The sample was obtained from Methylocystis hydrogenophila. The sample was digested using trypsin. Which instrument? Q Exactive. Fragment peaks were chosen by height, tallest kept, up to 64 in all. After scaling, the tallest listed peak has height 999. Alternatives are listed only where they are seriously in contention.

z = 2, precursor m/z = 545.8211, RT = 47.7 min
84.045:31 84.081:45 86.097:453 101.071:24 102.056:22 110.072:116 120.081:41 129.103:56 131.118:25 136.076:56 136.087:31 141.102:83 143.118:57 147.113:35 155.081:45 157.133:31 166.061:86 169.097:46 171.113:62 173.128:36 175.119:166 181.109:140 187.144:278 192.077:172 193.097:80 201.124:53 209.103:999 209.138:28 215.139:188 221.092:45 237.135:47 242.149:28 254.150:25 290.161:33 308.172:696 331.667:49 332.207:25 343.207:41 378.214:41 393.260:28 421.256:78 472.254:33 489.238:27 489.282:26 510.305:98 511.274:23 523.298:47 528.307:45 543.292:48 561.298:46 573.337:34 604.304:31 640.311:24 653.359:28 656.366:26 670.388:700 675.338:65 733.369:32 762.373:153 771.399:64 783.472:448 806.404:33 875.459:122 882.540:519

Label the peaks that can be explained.
175.119 y1
573.337 y5
670.388 y6
783.472 y7
882.540 y8
510.305 y9²⁺
209.103 b2
308.172 b3
421.256 b4
653.359 y6-NH3
290.161 b3-H2O
181.109 a2
393.260 a4
155.081 internal-PG
209.138 internal-HV-CO
237.135 internal-HV
254.150 internal-PGV
84.045 E-H2O immonium
86.097 L/I immonium
102.056 E immonium
110.072 H immonium

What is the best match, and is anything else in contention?
- AHVLPGVLER 0.99